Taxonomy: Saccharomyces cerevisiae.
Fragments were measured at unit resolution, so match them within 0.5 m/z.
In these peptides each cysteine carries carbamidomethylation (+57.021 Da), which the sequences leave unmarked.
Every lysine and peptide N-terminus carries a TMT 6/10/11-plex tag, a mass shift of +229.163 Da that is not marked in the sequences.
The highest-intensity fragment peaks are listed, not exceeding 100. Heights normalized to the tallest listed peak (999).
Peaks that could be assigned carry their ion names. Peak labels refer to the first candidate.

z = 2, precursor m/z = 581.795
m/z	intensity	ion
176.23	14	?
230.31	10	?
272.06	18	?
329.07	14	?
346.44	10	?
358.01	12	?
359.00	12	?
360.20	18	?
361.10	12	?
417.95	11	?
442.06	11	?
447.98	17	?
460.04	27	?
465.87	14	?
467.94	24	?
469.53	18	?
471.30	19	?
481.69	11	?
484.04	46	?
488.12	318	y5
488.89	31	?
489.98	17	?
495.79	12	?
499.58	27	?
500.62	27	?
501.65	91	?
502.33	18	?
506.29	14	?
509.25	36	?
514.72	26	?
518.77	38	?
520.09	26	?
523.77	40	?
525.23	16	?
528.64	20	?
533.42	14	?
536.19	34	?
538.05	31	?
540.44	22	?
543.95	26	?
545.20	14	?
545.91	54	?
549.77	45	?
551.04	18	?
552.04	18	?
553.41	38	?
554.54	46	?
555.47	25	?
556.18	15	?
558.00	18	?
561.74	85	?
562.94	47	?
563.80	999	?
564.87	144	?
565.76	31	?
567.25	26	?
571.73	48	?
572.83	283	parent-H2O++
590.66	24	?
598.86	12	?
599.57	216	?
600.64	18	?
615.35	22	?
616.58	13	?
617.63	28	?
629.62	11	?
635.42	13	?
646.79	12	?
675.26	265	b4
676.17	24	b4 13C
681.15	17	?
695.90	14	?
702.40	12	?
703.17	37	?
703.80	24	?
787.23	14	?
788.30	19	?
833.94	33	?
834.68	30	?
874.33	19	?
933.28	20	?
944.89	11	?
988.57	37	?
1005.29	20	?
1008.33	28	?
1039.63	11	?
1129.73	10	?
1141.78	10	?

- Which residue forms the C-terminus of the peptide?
  Arginine, written R.

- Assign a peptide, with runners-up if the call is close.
  VCADGAANR (highly likely)

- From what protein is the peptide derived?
  Thiamine pyrophosphokinase (THI80, P35202), residues 66 to 74.

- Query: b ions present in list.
  b4.